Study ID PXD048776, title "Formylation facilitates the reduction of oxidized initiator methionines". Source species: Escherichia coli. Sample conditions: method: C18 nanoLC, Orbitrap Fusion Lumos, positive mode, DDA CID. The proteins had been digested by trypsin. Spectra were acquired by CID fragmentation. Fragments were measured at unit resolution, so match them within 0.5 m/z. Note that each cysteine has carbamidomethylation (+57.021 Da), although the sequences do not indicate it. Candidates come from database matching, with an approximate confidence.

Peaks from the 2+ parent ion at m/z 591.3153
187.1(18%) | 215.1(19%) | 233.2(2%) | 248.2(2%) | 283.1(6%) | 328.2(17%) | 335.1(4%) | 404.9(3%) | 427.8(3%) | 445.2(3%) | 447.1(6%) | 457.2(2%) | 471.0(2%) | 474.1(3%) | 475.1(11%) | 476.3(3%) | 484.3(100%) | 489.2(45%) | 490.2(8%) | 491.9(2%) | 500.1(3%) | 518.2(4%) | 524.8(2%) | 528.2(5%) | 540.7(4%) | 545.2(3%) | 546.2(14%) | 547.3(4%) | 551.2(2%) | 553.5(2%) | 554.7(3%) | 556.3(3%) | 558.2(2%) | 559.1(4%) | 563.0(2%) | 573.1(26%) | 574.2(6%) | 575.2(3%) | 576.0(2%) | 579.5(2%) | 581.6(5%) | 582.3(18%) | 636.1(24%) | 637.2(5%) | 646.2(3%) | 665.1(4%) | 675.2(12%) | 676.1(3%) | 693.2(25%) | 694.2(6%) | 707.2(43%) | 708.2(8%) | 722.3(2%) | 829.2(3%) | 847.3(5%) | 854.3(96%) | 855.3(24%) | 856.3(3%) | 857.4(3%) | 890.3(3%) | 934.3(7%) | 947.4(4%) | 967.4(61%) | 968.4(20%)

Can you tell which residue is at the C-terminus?
Lysine, symbol K.

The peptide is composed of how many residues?
The peptide is 11 residues long.

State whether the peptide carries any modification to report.
Yes, record oxidation on M6.

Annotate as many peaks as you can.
[(335.1, "y3 +STK"), (489.2, "y5 +PG"), (636.1, "y6 +M(ox)"), (707.2, "y7 +A"), (854.3, "y8 +F"), (967.4, "y9 +I"), (484.3, "y9++"), (540.7, "y10++ +L"), (215.1, "b2 +TL"), (328.2, "b3 +I"), (475.1, "b4 +F"), (546.2, "b5 +A"), (693.2, "b6 +M(ox)"), (847.3, "b8 +PG"), (934.3, "b9 +S"), (457.2, "b4-H2O"), (528.2, "b5-H2O"), (675.2, "b6-H2O"), (829.2, "b8-H2O"), (187.1, "a2"), (447.1, "a4"), (582.3, "precursor-H2O++"), (476.3, "b4 13C"), (490.2, "y5 13C"), (547.3, "b5 13C"), (637.2, "y6 13C"), (676.1, "b6-H2O 13C"), (694.2, "b6 13C"), (708.2, "y7 13C"), (855.3, "y8 13C"), (968.4, "y9 13C")]

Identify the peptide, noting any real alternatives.
* TLIFAM(ox)PGSTK - very strong, 99%

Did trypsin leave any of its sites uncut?
Missed sites: 0.

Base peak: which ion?
m/z 484.3 represents y9++, namely the last 9 residues (IFAMPGSTK), charge 2+.

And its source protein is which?
Molybdenum cofactor biosynthesis protein B (moaB, P0AF00), residues 131 to 141.